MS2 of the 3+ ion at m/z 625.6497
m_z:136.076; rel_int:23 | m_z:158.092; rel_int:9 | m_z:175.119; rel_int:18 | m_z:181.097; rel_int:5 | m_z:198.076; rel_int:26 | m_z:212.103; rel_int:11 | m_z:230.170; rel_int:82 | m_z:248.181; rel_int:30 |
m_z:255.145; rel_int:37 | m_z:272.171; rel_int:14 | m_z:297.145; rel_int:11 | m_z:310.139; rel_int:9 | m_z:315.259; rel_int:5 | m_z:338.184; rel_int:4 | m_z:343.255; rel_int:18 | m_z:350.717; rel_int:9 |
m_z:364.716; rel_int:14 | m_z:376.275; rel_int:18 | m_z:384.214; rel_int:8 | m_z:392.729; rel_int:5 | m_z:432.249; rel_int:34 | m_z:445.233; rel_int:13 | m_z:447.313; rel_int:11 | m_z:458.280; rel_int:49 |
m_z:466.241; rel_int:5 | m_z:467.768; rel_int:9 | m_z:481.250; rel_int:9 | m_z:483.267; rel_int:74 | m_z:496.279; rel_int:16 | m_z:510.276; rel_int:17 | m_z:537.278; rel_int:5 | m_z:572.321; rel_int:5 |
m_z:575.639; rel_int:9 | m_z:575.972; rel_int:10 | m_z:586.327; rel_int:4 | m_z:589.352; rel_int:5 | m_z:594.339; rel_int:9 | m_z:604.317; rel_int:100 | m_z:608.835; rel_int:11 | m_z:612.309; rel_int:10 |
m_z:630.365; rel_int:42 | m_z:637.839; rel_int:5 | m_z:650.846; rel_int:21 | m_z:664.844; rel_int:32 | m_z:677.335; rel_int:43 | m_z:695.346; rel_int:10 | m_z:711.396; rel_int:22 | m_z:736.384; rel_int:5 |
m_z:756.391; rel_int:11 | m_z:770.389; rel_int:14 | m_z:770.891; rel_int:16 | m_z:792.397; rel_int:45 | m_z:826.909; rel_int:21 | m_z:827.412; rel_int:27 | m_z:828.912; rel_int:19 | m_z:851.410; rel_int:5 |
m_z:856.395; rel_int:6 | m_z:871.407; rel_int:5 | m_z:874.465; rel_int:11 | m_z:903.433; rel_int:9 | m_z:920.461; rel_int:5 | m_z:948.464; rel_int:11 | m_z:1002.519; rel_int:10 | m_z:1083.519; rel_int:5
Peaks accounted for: 175.119 [y1+], 272.171 [y2+], 483.267 [y4+], 612.309 [y5+], 856.395 [y7+], 343.255 [b1+], 458.280 [b2+], 572.321 [b3+], 364.716 [b4++], 510.276 [b6++], 158.092 [y1-NH3+], 255.145 [y2-NH3+], 466.241 [y4-NH3+], 695.346 [y6-CH4SO+], 792.397 [y7-CH4SO+], 920.461 [y8-CH4SO+], 1083.519 [y9-CH4SO+], 711.396 [b4-NH3+], 874.465 [b5-NH3+], 1002.519 [b6-NH3+], 315.259 [a1+], 604.317 [precursor-CH4SO+++], 136.076 [Y immonium], 230.170 [intact tag]
Assignment: [+229.1629]-LDNRYQPM[+15.9949]EPNPR (99%)
Calculated monoisotopic mass: 1873.9308 Da
Matched intensity: 51%
Source protein: Myeloperoxidase (MPO, P05164)
Species: Homo sapiens
Residues the ladder does not order: Y5-Q6, P7-M8, P10-N11

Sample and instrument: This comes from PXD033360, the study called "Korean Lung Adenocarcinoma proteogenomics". Species sampled: Homo sapiens. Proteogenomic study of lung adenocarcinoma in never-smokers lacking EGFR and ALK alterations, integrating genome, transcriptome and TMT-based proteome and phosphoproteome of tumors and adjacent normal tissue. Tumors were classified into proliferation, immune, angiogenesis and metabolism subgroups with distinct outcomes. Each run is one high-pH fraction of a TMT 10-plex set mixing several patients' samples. Digestion protease: trypsin. Instrument = Q Exactive; fragmentation = HCD.